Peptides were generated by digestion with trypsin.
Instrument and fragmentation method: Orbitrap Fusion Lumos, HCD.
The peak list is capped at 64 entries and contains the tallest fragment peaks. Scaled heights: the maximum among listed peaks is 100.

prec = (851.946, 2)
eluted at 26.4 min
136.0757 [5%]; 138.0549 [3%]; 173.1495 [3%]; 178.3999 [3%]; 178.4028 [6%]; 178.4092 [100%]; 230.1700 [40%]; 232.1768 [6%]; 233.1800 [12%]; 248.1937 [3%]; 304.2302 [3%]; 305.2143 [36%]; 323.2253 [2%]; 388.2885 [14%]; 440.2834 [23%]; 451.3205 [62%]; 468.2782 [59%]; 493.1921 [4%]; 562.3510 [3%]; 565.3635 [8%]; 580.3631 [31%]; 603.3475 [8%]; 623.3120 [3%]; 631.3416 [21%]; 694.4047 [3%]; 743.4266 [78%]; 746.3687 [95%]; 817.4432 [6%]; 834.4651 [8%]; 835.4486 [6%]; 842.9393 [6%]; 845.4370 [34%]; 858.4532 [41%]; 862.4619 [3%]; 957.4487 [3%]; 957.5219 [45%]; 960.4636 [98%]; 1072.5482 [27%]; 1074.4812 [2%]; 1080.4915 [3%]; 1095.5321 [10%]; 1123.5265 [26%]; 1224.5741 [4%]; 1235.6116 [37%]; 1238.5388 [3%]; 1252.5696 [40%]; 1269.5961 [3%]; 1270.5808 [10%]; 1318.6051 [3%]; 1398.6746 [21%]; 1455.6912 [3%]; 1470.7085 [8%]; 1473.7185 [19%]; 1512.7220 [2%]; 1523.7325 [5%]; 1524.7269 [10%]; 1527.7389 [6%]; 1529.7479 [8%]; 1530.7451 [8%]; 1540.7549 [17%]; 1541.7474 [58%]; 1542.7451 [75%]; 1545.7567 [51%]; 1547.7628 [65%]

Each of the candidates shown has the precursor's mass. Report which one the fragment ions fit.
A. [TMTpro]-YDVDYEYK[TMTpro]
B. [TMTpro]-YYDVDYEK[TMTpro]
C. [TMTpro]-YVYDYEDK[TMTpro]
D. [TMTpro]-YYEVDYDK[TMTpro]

It's B: [TMTpro]-YYDVDYEK[TMTpro].

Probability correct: 99%
Ions assigned: [(451.3205, "y1"), (580.3631, "y2"), (743.4266, "y3"), (858.4532, "y4"), (957.5219, "y5"), (1072.5482, "y6"), (1235.6116, "y7"), (468.2782, "b1"), (631.3416, "b2"), (746.3687, "b3"), (845.4370, "b4"), (960.4636, "b5"), (1123.5265, "b6"), (1252.5696, "b7"), (562.3510, "y2-H2O"), (440.2834, "a1"), (603.3475, "a2"), (817.4432, "a4"), (1095.5321, "a6"), (1224.5741, "a7"), (842.9393, "precursor-H2O++"), (493.1921, "int YDVD"), (136.0757, "immonium Y"), (305.2143, "tag ion")]